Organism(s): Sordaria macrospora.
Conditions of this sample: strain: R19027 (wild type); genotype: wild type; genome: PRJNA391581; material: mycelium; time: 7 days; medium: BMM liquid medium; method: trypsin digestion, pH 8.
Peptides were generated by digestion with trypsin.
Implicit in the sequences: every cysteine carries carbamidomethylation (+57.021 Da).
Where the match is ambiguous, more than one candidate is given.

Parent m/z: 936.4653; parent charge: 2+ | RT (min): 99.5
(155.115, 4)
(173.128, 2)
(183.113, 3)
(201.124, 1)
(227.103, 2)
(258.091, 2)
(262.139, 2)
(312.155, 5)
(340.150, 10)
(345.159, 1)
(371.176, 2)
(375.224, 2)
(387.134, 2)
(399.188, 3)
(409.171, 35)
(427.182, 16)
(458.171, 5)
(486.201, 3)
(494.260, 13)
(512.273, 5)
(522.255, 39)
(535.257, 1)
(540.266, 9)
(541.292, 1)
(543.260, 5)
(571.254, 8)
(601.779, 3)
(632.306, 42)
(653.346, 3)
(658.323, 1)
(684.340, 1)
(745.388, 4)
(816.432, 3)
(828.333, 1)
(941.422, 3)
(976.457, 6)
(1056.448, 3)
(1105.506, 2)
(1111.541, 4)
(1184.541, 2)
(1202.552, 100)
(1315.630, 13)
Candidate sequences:
1. QDISIIPECALPCIDK - 0.99
PTMs: only the fixed ones
Molecular formula: C80H134N20O27S2
Mass error: -0.4 ppm
Cleavages seen: 10 of 15
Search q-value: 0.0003
From protein: CFEM domain-containing protein (SMACR_09142, A0A8S8ZU62)
Residues: 18-33
Observed mass: 1870.916 Da
Termini: one end was not made by the enzyme
Order not shown by the fragments: Q1-I5, D15-K16
Labelled peaks: 173.128 int. IS-CO; 183.113 int. IS-H2O; 201.124 int. IS; 227.103 int. PE; 258.091 int. PC; 262.139 y2; 340.150 b3-NH3; 345.159 int. CAL; 371.176 int. LPC; 375.224 y3; 387.134 int. PEC; 427.182 b4-NH3; 458.171 int. PECA; 486.201 int. PCID; 535.257 y4; 540.266 b5-NH3; 571.254 int. PECAL; 601.779 y10²⁺; 632.306 y5; 653.346 b6-NH3; 658.323 y11²⁺; 745.388 y6; 816.432 y7; 976.457 y8; 1105.506 y9; 1184.541 y10-H2O; 1202.552 y10; 1315.630 y11